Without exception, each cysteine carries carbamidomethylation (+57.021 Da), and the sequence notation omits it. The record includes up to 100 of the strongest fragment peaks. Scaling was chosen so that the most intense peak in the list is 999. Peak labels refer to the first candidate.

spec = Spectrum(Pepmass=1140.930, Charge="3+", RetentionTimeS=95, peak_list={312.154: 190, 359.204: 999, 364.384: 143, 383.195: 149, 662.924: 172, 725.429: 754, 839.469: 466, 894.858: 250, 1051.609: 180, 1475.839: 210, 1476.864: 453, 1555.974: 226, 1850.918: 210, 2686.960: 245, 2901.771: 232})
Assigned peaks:
312.154  int(PVD)
359.204  y3+
725.429  y7+
839.469  y8+
1051.609  y10+
1475.839  y14+
Possible sequences:
#1 GIVSNIVPVADM[+15.9949]PYTADGEPVDIVLNPLGVPSR (0.60)
Neutral mass: 3419.768 Da

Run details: Proteolytic enzyme: trypsin.